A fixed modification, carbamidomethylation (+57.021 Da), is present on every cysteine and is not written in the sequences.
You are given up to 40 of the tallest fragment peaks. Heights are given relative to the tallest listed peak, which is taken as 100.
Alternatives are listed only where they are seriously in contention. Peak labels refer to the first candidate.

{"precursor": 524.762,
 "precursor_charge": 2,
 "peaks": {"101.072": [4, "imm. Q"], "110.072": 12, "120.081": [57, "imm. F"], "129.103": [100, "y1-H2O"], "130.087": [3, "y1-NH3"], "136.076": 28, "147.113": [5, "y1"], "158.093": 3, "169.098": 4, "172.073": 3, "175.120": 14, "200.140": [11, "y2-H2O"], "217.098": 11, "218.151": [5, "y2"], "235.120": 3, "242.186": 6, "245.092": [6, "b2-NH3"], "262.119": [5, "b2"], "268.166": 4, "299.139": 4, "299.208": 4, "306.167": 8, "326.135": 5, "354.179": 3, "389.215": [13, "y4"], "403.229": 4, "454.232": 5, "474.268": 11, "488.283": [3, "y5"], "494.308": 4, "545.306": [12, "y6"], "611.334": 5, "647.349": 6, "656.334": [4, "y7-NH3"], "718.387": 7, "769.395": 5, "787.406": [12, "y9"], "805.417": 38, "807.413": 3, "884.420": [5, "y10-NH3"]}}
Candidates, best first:
1. FNGGQGVGNAK (99%)
Elemental formula: C44H69N15O15
Explained intensity: 55%
Bonds covered: 6 of 10
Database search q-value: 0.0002
Protein's organism: Neurospora crassa

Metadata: The sample comes from Neurospora crassa. The sample: strain: FGSC 2489; genotype: wild type; medium: Vogel's salts, pre-grown on 2% sucrose; treatment: cellobiose; dose: 0.5%; time: 2 minute. The protein sample was treated with trypsin for digestion. Run on Q Exactive.